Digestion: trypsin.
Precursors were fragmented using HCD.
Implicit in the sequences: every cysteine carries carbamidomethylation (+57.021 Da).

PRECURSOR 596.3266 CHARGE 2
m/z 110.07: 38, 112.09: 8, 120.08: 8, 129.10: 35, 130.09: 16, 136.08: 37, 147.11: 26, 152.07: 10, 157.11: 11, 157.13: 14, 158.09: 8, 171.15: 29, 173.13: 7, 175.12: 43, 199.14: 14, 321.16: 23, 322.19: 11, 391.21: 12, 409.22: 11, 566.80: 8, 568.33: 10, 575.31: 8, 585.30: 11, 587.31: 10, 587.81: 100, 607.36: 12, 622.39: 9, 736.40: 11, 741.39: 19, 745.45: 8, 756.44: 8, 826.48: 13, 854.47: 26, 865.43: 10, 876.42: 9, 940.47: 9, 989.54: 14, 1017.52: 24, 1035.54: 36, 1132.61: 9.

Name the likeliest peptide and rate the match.
1) RGIEEVGIYR: 0.99

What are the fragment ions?
y1 at 175.12 | y5 at 607.36 | y6 at 736.40 | y7 at 865.43 | y9 at 1035.54 | b5 at 585.30 | b7 at 741.39 | b8 at 854.47 | b9 at 1017.52 | y1-18 at 157.11 | y1-17 at 158.09 | y2-17 at 321.16 | a8 at 826.48 | a9 at 989.54 | parent-18^2 at 587.31 | parent-17^2 at 587.81 | imm(R-17) at 112.09 | imm(Y) at 136.08

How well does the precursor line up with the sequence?
The mass error is -1.8 ppm, as the calculated m/z is 596.3277.

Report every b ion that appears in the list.
b5, b7, b8 and b9.